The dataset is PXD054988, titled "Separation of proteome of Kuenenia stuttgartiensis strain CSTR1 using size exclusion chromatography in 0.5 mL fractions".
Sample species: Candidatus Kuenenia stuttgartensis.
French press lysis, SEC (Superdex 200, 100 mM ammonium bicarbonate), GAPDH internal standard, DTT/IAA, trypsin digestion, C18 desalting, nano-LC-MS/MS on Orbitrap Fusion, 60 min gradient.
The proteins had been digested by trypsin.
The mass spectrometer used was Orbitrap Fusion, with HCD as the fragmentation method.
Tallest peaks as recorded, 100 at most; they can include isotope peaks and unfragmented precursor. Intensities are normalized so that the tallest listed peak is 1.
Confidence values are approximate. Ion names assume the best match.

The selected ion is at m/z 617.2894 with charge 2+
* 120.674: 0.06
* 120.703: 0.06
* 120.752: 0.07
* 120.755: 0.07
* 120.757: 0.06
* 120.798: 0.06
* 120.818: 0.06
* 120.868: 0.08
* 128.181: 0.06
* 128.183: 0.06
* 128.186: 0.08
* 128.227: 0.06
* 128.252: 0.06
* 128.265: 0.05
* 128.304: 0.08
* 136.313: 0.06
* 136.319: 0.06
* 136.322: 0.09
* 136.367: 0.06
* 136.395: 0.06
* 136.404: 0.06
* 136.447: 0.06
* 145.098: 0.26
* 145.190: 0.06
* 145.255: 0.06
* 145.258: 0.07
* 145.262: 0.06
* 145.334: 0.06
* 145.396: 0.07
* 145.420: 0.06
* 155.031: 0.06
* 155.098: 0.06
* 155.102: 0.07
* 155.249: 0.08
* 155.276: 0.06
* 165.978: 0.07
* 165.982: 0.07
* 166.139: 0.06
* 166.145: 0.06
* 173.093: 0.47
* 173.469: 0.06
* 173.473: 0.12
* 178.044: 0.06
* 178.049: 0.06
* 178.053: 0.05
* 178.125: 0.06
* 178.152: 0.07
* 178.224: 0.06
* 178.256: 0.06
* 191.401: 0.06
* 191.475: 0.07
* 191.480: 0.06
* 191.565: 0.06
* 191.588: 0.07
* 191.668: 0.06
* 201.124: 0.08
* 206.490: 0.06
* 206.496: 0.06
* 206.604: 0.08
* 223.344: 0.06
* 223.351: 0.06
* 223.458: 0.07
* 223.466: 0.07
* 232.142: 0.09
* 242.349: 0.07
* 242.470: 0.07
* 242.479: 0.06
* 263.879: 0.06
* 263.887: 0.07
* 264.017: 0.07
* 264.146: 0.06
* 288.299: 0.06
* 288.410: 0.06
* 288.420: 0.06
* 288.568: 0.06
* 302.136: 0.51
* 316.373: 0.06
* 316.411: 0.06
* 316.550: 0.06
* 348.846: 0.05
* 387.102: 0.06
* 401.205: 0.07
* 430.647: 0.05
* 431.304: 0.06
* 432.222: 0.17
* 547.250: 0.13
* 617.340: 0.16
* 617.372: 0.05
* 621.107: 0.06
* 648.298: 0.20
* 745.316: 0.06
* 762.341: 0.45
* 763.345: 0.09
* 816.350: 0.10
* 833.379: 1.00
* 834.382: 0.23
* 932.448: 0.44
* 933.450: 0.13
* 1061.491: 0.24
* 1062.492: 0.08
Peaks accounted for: 232.142 y2, 432.222 y4, 547.250 y5, 648.298 y6, 762.341 y7, 833.379 y8, 932.448 y9, 1061.491 y10, 173.093 b2, 302.136 b3, 401.205 b4, 745.316 y7-NH3, 816.350 y8-NH3, 145.098 a2, 763.345 y7 iso1, 834.382 y8 iso1, 933.450 y9 iso1, 1062.492 y10 iso1
First choice: TAEVANTDAEGR
Reliability: firm
Modified residues: none
Chemical formula: C48H80N16O22
Mass error: +0.8 ppm
Residues the ladder does not order: T1-A2, A9-E10, G11-R12